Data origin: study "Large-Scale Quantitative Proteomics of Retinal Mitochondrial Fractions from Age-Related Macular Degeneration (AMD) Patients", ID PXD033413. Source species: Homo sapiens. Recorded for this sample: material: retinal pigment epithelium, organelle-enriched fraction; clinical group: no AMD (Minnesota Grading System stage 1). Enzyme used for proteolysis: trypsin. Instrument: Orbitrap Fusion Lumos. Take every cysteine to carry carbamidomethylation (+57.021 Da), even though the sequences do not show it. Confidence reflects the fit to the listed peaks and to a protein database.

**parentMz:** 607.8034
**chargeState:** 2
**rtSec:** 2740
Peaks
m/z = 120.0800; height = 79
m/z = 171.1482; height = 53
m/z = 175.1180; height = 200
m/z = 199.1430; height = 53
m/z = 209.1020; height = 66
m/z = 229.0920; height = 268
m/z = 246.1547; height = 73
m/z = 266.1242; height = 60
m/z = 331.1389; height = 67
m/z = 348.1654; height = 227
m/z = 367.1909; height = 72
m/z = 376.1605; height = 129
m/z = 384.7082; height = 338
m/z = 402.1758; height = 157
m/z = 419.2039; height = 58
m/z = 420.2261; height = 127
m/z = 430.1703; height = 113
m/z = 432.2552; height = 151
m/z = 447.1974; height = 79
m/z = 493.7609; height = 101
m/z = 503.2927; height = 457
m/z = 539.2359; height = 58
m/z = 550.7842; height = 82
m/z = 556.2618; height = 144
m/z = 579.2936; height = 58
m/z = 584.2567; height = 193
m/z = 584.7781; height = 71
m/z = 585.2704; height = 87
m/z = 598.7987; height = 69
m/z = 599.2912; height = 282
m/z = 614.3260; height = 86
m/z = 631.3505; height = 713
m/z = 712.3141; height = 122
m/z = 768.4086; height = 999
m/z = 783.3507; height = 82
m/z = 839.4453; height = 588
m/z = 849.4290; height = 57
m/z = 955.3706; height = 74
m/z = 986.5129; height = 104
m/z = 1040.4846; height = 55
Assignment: GGNFAHQASVAR (0.99)
Modifications: none; Elemental formula: C51H79N19O16; Calculated mass: 1213.5952 Da; Precursor error: -2.4 ppm; Intensity explained: 89%; Cleavages seen: 10 of 11; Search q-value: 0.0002; From protein: Tripeptidyl-peptidase 1 (TPP1, O14773); Protein positions: 248-259; Neutral mass: 1213.592 Da
Annotation: 120.0800 Imm-F, 175.1180 y1, 209.1020 int AH, 229.0920 b3, 246.1547 y2, 266.1242 int HQ, 348.1654 a4, 376.1605 b4, 384.7082 y7^2, 419.2039 a5, 420.2261 y8^2, 430.1703 b5-17, 432.2552 y4, 447.1974 b5, 493.7609 y9^2, 503.2927 y5, 550.7842 y10^2, 556.2618 a6, 579.2936 y11^2, 584.2567 b6, 598.7987 prec-18^2, 599.2912 prec-17^2, 614.3260 y6-17, 631.3505 y6, 712.3141 b7, 768.4086 y7, 783.3507 b8, 839.4453 y8, 986.5129 y9, 1040.4846 b11